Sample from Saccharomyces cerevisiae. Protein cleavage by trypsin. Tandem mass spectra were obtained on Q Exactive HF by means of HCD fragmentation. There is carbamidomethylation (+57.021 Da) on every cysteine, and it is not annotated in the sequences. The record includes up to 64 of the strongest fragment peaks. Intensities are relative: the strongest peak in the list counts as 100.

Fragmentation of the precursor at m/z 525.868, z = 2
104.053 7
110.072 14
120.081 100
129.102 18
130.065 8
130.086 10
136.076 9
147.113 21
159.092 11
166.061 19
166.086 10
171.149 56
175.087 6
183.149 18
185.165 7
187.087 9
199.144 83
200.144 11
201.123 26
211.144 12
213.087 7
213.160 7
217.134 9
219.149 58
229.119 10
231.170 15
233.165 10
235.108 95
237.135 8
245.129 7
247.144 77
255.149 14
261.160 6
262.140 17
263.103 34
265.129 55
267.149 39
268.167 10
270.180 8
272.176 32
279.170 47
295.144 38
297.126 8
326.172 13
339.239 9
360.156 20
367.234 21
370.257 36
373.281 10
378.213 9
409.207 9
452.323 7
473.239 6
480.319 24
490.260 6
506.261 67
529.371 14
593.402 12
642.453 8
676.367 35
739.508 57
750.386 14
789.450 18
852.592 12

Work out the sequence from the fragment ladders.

In neutral form, the 2+ precursor at m/z 525.868 has a mass of 1049.721 Da.

Stepping through the y ions from the C-terminus, beginning from water plus a proton (19.018):
y1 147.113: +128.095 = K
y3 373.281: +226.168 = maybe L/I + L/I
y(n) 529.371: +156.090 = a gap (could be R, or G + V, in either order)
y(n) 642.453: +113.082 = L/I
y(n) 739.508: +97.055 = P
y(n) 852.592: +113.084 = L/I
Between the last y ion and the whole peptide (MH+): 198.14 = maybe V + V

Putting the steps together: [198.14 Da]LPL[156.090 Da][226.168 Da]K. This is not a full sequence. Any L could be I.

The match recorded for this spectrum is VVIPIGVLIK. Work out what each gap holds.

The gap of 198.14 is VV, calculated 198.137.
The gap of 156.090 is GV, calculated 156.090.
The gap of 226.168 is LI, calculated 226.168.
The peptide's calculated mass is 1049.721 Da.

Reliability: secure, 99%
What each peak is:
* 129.10 = y1-H2O
* 130.09 = y1-NH3
* 147.11 = y1
* 171.15 = a2
* 199.14 = b2
* 268.17 = PIG internal
* 270.18 = IGV internal
* 367.23 = PIGV internal
* 370.26 = y7²⁺
* 373.28 = y3
* 480.32 = PIGVL internal
* 529.37 = y5
* 593.40 = PIGVLI internal
* 642.45 = y6
* 739.51 = y7
* 852.59 = y8